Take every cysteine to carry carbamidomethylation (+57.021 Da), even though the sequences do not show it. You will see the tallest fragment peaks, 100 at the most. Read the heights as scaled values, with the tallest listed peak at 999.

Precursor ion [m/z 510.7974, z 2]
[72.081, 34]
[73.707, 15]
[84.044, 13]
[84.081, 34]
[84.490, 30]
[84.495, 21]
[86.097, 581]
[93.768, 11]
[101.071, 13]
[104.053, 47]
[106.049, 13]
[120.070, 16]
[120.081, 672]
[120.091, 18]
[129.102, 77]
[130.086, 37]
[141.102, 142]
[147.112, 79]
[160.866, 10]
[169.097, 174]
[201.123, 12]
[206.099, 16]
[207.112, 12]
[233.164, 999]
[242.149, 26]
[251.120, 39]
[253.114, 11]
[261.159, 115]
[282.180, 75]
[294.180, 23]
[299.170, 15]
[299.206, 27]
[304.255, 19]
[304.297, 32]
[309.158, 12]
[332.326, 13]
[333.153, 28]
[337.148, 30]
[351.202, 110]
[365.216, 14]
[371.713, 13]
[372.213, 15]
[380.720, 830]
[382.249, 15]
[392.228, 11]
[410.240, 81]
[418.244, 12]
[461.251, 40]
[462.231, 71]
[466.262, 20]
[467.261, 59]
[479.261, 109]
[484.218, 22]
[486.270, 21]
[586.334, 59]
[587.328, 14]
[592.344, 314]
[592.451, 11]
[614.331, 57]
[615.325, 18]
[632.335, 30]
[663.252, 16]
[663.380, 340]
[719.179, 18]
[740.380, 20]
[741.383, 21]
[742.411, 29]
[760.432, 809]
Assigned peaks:
  147.112 y1
  294.180 y2
  351.202 y3
  479.261 y4
  592.344 y5
  663.380 y6
  760.432 y7
  380.720 y7(2+)
  261.159 b2
  129.102 y1-H2O
  130.086 y1-NH3
  461.251 y4-H2O
  462.231 y4-NH3
  233.164 a2
  141.102 internal PA-CO
  169.097 internal PA
  242.149 internal LQ
  282.180 internal IPA
  299.170 internal LQG
  333.153 internal QGF
  410.240 internal PALQ
  467.261 internal PALQG
  614.331 internal PALQGF
  84.044 immonium Q-NH3
  84.081 immonium K-NH3
  86.097 immonium L/I
  101.071 immonium Q
  120.081 immonium F
Assignment: FIPALQGFK (prob. 0.99)
Intensity explained: 88% | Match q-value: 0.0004 | Observed mass: 1019.580 Da | Order not fixed by the main ion series: F1-I2

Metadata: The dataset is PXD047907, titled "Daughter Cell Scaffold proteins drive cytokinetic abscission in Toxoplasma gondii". Sample origin: Toxoplasma gondii GT1. Recorded for this sample: material: tachyzoites. The digestion used trypsin. The measurements were made on Q Exactive.